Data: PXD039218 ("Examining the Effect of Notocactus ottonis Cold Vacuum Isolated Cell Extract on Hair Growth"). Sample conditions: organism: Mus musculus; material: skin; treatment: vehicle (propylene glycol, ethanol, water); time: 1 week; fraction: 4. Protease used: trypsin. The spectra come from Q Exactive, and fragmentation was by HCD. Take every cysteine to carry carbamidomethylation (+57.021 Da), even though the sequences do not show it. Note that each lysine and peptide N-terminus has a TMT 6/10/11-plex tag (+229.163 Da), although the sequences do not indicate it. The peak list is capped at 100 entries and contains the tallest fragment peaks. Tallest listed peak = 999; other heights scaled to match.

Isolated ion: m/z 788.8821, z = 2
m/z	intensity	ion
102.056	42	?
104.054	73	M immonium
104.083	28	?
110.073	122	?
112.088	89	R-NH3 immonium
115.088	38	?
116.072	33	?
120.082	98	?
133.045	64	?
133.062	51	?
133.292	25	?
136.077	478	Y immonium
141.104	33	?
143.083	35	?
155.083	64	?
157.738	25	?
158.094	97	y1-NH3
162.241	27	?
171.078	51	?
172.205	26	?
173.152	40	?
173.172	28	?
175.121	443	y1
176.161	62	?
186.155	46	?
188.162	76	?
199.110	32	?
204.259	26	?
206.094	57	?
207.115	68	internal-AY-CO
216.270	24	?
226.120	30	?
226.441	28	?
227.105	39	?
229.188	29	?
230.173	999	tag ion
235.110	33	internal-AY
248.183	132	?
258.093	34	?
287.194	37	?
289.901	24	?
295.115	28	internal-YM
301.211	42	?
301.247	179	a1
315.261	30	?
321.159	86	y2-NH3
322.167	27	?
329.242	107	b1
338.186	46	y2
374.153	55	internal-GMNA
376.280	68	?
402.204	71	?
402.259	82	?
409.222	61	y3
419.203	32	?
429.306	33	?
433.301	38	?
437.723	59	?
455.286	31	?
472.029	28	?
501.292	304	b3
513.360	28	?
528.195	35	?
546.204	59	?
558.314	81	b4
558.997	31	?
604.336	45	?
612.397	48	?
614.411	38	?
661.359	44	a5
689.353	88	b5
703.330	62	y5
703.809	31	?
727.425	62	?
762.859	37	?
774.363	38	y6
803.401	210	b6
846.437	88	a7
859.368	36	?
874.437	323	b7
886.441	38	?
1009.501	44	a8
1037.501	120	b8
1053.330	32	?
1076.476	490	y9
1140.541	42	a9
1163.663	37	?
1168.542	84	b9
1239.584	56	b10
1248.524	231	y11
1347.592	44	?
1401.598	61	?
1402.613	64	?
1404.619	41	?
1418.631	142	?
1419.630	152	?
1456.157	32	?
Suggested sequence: VGDGMNAYMAYR [0.99]
PTMs: only the fixed ones
Monoisotopic mass: 1575.7377 Da
Precursor mass error: +7.6 ppm
Protein: Sorting nexin-2 (Snx2, Q9CWK8)
Position in protein: 152-163
Order not fixed by the main ion series: G2-D3